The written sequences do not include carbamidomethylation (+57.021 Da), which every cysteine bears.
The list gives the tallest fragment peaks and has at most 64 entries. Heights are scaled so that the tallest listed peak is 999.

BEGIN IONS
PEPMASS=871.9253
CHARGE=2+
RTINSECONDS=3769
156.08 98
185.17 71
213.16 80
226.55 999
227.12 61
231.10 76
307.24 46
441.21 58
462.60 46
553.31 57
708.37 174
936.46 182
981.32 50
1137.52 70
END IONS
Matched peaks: 156.08 = y1+, 227.12 = y2+, 441.21 = y4+, 708.37 = y7+, 936.46 = y9+, 1137.52 = y11+, 213.16 = b2+, 185.17 = a2+
Call: LVTEYNSPMPAVDVAH
Est. probability: 0.90
Mods: none
Molecular formula: C77H119N19O25S
Error: +0.9 ppm
Share of listed intensity explained: 38%
Bond coverage: 7 of 15
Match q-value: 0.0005
From protein: NAD-binding protein (FOMPIDRAFT_160588, S8FYR4)
Measured neutral mass: 1741.836 Da
Termini: one end was not made by the enzyme

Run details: The biological source of the sample is Fomitopsis pinicola. Digestion enzyme: trypsin. Data acquired on Orbitrap Exploris 480.